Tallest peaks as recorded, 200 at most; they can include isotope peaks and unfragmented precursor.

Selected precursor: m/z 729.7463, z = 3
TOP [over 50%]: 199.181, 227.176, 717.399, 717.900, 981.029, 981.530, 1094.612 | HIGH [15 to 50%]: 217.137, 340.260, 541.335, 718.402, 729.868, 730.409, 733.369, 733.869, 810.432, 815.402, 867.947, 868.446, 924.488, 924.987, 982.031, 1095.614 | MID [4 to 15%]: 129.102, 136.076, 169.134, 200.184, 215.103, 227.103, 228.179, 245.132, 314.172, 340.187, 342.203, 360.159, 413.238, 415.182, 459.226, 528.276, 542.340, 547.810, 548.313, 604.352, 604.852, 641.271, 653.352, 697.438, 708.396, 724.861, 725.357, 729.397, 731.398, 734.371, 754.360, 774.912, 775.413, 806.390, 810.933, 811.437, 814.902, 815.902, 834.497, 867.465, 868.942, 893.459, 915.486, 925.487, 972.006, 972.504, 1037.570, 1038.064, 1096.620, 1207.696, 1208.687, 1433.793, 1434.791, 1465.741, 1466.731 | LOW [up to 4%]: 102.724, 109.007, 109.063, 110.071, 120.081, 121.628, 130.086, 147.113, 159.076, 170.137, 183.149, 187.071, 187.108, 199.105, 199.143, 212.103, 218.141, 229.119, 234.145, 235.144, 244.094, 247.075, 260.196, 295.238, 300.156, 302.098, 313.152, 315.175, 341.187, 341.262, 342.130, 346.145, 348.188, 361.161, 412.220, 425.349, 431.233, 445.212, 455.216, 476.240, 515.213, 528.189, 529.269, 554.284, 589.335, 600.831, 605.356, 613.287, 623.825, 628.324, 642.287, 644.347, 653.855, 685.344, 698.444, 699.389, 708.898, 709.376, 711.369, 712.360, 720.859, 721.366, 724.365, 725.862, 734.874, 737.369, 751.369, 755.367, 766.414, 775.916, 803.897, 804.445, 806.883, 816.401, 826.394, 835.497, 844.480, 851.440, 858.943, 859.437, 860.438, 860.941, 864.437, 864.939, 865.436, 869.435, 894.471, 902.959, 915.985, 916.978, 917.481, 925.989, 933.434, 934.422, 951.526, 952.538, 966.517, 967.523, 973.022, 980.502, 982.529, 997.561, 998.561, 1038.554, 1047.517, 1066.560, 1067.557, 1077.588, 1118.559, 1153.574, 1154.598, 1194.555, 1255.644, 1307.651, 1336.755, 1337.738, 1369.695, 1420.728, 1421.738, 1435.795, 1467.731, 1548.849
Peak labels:
| m/z | ion |
|---|---|
| 109.063 | y2-NH3²⁺ |
| 110.071 | immonium H |
| 129.102 | y1-H2O |
| 130.086 | y1-NH3 |
| 136.076 | immonium Y |
| 147.113 | y1 |
| 159.076 | DA-CO internal |
| 187.071 | DA internal |
| 199.181 | a2 |
| 200.184 | a2 iso1 |
| 227.103 | PE internal |
| 227.176 | b2 |
| 228.179 | b2 iso1 |
| 229.119 | ID internal |
| 234.145 | y2 |
| 300.156 | IDA internal |
| 302.098 | DAD internal |
| 340.187 | PEL internal |
| 340.260 | b3 |
| 341.262 | b3 iso1 |
| 342.130 | DPE internal |
| 342.203 | LID internal |
| 413.238 | LIDA internal |
| 415.182 | IDAD internal |
| 455.216 | DPEL internal |
| 541.335 | y5 |
| 542.340 | y5 iso1 |
| 547.810 | y9²⁺ |
| 548.313 | y9²⁺ iso1 |
| 554.284 | PYHR internal |
| 604.352 | y10²⁺ |
| 604.852 | y10²⁺ iso1 |
| 605.356 | y10²⁺ iso2 |
| 697.438 | y6 |
| 698.444 | y6 iso1 |
| 708.396 | y12-H2O²⁺ |
| 708.898 | y12-H2O²⁺ iso1 |
| 717.399 | y12²⁺ |
| 717.900 | y12²⁺ iso1 |
| 718.402 | y12²⁺ iso2 |
| 774.912 | y13²⁺ |
| 775.413 | y13²⁺ iso1 |
| 775.916 | y13²⁺ iso2 |
| 810.432 | y14²⁺ |
| 810.933 | y14²⁺ iso1 |
| 811.437 | y14²⁺ iso2 |
| 834.497 | y7 |
| 835.497 | y7 iso1 |
| 858.943 | y15-H2O²⁺ |
| 867.947 | y15²⁺ |
| 868.446 | y15²⁺ iso1 |
| 868.942 | y15²⁺ iso2 |
| 915.486 | y16-H2O²⁺ |
| 915.985 | y16-H2O²⁺ iso1 |
| 924.488 | y16²⁺ |
| 924.987 | y16²⁺ iso1 |
| 925.487 | y16²⁺ iso2 |
| 925.989 | y16²⁺ iso3 |
| 981.029 | y17²⁺ |
| 981.530 | y17²⁺ iso1 |
| 982.031 | y17²⁺ iso2 |
| 982.529 | y17²⁺ iso3 |
| 997.561 | y8 |
| 998.561 | y8 iso1 |
| 1037.570 | y18²⁺ |
| 1038.064 | y18²⁺ iso1 |
| 1077.588 | y9-NH3 |
| 1094.612 | y9 |
| 1095.614 | y9 iso1 |
| 1096.620 | y9 iso2 |
| 1207.696 | y10 |
| 1433.793 | y12 |
| 1434.791 | y12 iso1 |
| 1435.795 | y12 iso2 |
Possible sequences: {"IILIDADPELPYHRPPLSK": "99%"}
Monoisotopic mass: 2186.2099 Da
Mass error: +3.3 ppm
Neutral mass: 2186.217 Da
Order not fixed by the main ion series: P8-E9, P15-L17

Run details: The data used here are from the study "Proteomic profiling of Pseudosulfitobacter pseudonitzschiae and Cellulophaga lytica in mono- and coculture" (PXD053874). Species listed for the study: Cellulophaga lytica and Pseudosulfitobacter pseudonitzschiae. Protease for the digest: trypsin. Instrument: Orbitrap Exploris 480 (fragmentation by HCD).